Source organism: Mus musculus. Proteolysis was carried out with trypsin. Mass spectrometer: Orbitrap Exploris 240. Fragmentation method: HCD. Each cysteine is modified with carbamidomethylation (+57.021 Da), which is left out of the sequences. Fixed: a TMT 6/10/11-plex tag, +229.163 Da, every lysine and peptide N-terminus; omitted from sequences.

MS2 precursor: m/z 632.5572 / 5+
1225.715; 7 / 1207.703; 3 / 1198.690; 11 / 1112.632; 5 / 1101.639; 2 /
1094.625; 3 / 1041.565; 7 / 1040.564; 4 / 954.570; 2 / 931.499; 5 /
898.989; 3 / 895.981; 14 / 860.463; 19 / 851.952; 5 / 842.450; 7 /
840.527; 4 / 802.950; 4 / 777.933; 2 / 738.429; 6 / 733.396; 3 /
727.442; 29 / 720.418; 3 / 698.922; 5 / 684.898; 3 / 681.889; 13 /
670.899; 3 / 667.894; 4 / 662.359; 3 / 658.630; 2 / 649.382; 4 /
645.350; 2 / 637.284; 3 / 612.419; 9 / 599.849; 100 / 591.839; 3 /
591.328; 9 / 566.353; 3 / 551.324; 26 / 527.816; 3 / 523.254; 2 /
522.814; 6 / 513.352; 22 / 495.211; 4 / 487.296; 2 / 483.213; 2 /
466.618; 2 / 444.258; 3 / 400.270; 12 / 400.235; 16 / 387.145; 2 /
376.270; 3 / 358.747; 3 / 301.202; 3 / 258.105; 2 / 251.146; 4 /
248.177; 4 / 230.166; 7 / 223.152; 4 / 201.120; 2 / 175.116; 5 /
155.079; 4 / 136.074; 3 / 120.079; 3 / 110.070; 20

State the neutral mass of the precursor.
Neutral mass: 3157.750 Da; formula: (m/z − 1.00728) × 5.

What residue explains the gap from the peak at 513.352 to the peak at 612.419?
A difference of 99.067 is observed; it matches valine (V), residue mass 99.068.

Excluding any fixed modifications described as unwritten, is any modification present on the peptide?
Negative.

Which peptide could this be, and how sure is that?
AVLVDLNGTLHIEDAAVPGAQEALKR
ID confidence: 99%

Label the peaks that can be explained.
110.07: immonium H
155.08: internal PG
175.12: y1
223.15: internal LH-CO
230.17: tag ion
251.15: internal LH
258.11: internal QE
301.20: b1
358.75: y4 2+
387.15: internal EDAA
400.24: y9 3+
400.27: b2
483.21: internal PGAQE
487.30: y6 2+
495.21: internal HIED
513.35: b3
522.81: y7 2+
551.32: y8 2+
599.85: y9 2+
612.42: b4
645.35: y16 3+
649.38: y10 2+
681.89: b11 2+
684.90: y11 2+
720.42: y12 2+
727.44: b5
738.43: b12 2+
777.93: y13 2+
802.95: b13 2+
840.53: b6
842.45: y14 2+
851.95: b14-NH3 2+
860.46: b14 2+
895.98: b15 2+
898.99: y15 2+
931.50: b16 2+
954.57: b7
1094.63: b9-H2O
1101.64: y8
1112.63: b9
1198.69: y9
1207.70: b10-H2O
1225.72: b10

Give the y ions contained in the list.
y1, y4, y6, y7, y8, y9, y10, y11, y12, y13, y14, y15 and y16.